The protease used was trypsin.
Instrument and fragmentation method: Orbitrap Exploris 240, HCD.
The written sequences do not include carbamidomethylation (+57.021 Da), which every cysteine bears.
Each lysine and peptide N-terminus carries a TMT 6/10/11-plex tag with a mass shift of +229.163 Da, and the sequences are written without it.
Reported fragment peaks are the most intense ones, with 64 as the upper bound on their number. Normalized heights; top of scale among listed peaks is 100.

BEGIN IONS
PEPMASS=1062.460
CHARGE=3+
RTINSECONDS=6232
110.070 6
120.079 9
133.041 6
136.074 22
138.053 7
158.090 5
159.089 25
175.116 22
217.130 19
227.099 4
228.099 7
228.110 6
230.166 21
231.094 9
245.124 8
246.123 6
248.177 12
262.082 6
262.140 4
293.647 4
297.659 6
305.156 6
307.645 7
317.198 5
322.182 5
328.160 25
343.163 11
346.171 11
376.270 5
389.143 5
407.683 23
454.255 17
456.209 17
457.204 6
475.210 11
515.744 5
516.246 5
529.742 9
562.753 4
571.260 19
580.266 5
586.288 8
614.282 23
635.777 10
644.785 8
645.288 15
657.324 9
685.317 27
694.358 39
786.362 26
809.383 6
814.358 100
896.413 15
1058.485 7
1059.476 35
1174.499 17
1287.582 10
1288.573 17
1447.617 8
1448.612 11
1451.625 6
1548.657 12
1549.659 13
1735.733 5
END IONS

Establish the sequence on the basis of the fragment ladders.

A neutral mass of 3184.358 Da follows from the precursor at m/z 1062.460 with charge 3+.

For the y series, read from the C-terminus and start from water plus a proton (19.018):
y1 175.116: +156.098 = R
y2 322.182: +147.066 = F
y(n) 694.358: +372.176 = a mass that would fit W + W
y(n) 809.383: +115.025 = a mass that would fit D
y(n) 896.413: +87.030 = S
y(n) 1059.476: +163.063 = Y
y(n) 1174.499: +115.023 = D
y(n) 1287.582: +113.083 = L/I
y(n) 1447.617: +160.035 = C(+57.02)
y(n) 1548.657: +101.040 = T
Remainder from the last y ion to MH+: 1636.71 = a gap (residues unknown)

Here is the b series, read from the N-terminus and starting from a proton (1.007):
b1 317.198: +316.191 = S with the terminal +229.16
b2 454.255: +137.057 = H
b3 614.282: +160.027 = C(+57.02)
b4 685.317: +71.035 = A
b5 814.358: +129.041 = E
b7 1058.485: +244.127 = possibly F + P, or L/I + M (order not shown)
b9 1288.573: +230.088 = possibly E + T (order not shown)
b10 1451.625: +163.052 = Y

Given the precursor mass, the b ion at 1451.625 and the y ion at 1548.657 break bonds that are 186.09 apart: W

So far the sequence reads SHCAE<244.127><230.088>YWTCLDYS<115.025><372.176>FR, with masses in place of the unread parts. L stands for leucine or isoleucine, which have the same mass.

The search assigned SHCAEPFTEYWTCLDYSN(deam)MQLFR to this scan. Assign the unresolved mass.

PF weighs 244.121, for the gap of 244.127.
TE weighs 230.090, for the gap of 230.088.
N(deam) weighs 115.027, for the gap of 115.025.
MQL weighs 372.183, for the gap of 372.176.
Peptide mass: 3184.393 Da (calculated).

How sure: secure
Fragment annotation:
110.070 immonium H
120.079 immonium F
133.041 immonium C(cam)
136.074 immonium Y
158.090 y(1)-NH3
159.089 immonium W
175.116 y(1)
217.130 int PF-CO
227.099 int EP
230.166 whole tag
231.094 int TE
245.124 int PF
262.082 int TC
305.156 y(2)-NH3
307.645 b(3)++
317.198 b(1)
322.182 y(2)
328.160 int PFT-H2O
343.163 b(4)++
346.171 int PFT
389.143 int CLD
407.683 b(5)++
454.255 b(2)
456.209 b(6)++
475.210 int EPFT
529.742 b(7)++
571.260 b(8)-H2O++
580.266 b(8)++
586.288 a(3)
614.282 b(3)
635.777 b(9)-H2O++
644.785 b(9)++
657.324 a(4)
685.317 b(4)
694.358 y(5)
786.362 a(5)
809.383 y(6)
814.358 b(5)
896.413 y(7)
1058.485 b(7)
1059.476 y(8)
1174.499 y(9)
1287.582 y(10)
1288.573 b(9)
1447.617 y(11)
1448.612 y(11) iso1
1451.625 b(10)
1548.657 y(12)
1549.659 y(12) iso1